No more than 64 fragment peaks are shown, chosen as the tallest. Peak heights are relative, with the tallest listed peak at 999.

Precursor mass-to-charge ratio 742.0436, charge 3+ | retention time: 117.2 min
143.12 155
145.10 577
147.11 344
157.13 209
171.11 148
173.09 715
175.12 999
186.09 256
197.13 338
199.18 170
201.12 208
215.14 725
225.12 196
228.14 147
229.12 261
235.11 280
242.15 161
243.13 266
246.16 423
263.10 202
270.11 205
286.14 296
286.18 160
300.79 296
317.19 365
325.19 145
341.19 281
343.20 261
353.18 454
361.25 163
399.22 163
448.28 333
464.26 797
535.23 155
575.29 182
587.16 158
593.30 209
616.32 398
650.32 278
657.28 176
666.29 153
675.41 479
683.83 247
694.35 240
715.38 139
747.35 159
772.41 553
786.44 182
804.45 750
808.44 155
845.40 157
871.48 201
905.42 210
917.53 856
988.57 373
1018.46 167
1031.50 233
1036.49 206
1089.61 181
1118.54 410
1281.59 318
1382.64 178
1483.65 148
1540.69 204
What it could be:
#1 TAIGIDLGTTYSC(cam)VGVFQHGK (99%)
Modifications: carbamidomethylation on C13; Chemical formula: C98H154N26O31S; Calculated mass: 2223.0994 Da; Precursor mass error: +4.3 ppm; Share of listed intensity explained: 29%; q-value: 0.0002; Protein's organism: Rattus norvegicus; Neutral mass: 2223.109 Da; Order not shown by the fragments: T1-A2, I5-T9, F17-Q18, H19-G20
Labelled peaks:
145.10: a2
147.11: y1
173.09: b2
242.15: internal-AIG
286.14: internal-GID
286.18: b3
325.19: b4-H2O
341.19: y3
343.20: b4
399.22: internal-IGID
616.32: y5
715.38: y6
772.41: y7
871.48: y8
1031.50: y9
1118.54: y10
1281.59: y11
1382.64: y12

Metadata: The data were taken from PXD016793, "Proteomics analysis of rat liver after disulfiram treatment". The sample under study is from Rattus norvegicus. Conditions of this sample: strain: Sprague-Dawley; material: liver; treatment: disulfiram; dose: 100 mg/kg body weight; medium: standard diet; time: 12 weeks. Protein cleavage by trypsin. The spectra come from Q Exactive, and fragmentation was by HCD.